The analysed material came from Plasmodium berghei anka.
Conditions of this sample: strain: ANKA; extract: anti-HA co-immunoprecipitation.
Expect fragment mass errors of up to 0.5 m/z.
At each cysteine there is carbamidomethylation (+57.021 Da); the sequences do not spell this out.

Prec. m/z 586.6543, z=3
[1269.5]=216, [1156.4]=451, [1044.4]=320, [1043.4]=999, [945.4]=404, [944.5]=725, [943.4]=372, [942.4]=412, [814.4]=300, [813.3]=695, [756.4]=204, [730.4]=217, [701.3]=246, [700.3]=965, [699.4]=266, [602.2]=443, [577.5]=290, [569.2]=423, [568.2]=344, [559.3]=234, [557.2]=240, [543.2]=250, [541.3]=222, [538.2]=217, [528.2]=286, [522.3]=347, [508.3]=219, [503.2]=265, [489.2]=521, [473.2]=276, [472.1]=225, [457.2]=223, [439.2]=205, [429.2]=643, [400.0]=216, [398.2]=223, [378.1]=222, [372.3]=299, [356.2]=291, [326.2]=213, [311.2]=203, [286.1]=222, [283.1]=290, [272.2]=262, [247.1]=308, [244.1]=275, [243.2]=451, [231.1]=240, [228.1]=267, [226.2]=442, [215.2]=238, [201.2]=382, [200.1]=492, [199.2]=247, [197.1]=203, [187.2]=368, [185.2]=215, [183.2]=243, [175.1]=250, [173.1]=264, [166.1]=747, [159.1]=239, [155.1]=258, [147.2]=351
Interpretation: VM[+15.9949]NQLLTEIDGVGPKK
Estimated probability: 99%
Runners-up: n/a
Modifications: oxidation on M2 | Molecular formula: C76H132N20O25S | Error: +1.0 ppm | Explained intensity: 44% | Observed mass: 1756.941 Da | Order not fixed by the main ion series: V1-M2, D10-G11, P14-K15
Assigned peaks:
[1269.5]=216 = y12, [1156.4]=451 = y11, [1044.4]=320 = y10 M+1, [1043.4]=999 = y10, [945.4]=404 = n/a, [944.5]=725 = n/a, [943.4]=372 = n/a, [942.4]=412 = y9, [814.4]=300 = y8 M+1, [813.3]=695 = y8, [756.4]=204 = y14++, [730.4]=217 = n/a, [701.3]=246 = y7 M+1, [700.3]=965 = y7, [699.4]=266 = y13++, [602.2]=443 = b5, [577.5]=290 = n/a, [569.2]=423 = n/a, [568.2]=344 = n/a, [559.3]=234 = n/a, [557.2]=240 = n/a, [543.2]=250 = n/a, [541.3]=222 = n/a, [538.2]=217 = n/a, [528.2]=286 = y5, [522.3]=347 = y10++, [508.3]=219 = n/a, [503.2]=265 = n/a, [489.2]=521 = b4, [473.2]=276 = b8++, [472.1]=225 = b4-NH3 or y9++, [457.2]=223 = n/a, [439.2]=205 = n/a, [429.2]=643 = y4, [400.0]=216 = n/a, [398.2]=223 = y8-H2O++, [378.1]=222 = n/a, [372.3]=299 = y3, [356.2]=291 = n/a, [326.2]=213 = n/a, [311.2]=203 = n/a, [286.1]=222 = n/a, [283.1]=290 = n/a, [272.2]=262 = y8+++, [247.1]=308 = b2, [244.1]=275 = n/a, [243.2]=451 = n/a, [231.1]=240 = n/a, [228.1]=267 = n/a, [226.2]=442 = n/a, [215.2]=238 = y4++, [201.2]=382 = n/a, [200.1]=492 = n/a, [199.2]=247 = n/a, [197.1]=203 = n/a, [187.2]=368 = n/a, [185.2]=215 = n/a, [183.2]=243 = n/a, [175.1]=250 = n/a, [173.1]=264 = n/a, [166.1]=747 = n/a, [159.1]=239 = n/a, [155.1]=258 = n/a, [147.2]=351 = y1